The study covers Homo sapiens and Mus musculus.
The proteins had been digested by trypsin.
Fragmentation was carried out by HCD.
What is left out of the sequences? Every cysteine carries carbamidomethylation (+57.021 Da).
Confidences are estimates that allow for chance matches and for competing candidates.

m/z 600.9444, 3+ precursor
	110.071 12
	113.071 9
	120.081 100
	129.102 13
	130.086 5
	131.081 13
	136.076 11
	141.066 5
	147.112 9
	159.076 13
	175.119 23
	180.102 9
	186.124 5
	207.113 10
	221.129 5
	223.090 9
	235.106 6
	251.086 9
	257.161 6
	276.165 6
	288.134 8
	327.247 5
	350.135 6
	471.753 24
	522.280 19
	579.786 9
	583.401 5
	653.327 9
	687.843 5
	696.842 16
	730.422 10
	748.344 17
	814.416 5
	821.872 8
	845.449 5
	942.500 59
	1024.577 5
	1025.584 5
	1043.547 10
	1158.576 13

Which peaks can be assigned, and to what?
147.112 (y1); 131.081 (y2 2+); 730.422 (y6); 845.449 (y7); 942.500 (y8); 471.753 (y8 2+); 1043.547 (y9); 522.280 (y9 2+); 1158.576 (y10); 579.786 (y10 2+); 653.327 (y11 2+); 696.842 (y12 2+); 129.102 (y1-H2O); 130.086 (y1-NH3); 257.161 (y4-NH3 2+); 687.843 (y12-H2O 2+); 221.129 (a2); 207.113 (int SF-CO); 235.106 (int SF); 350.135 (int SFD); 120.081 (immonium F)

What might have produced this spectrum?
TFCSFDTPDEAIRNK (prob. 99%)

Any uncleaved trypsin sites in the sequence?
Cleavage did not occur after R13; the total is 1.

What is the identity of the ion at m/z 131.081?
The ion y2 2+ accounts for m/z 131.081: the last 2 residues (NK), charge 2+.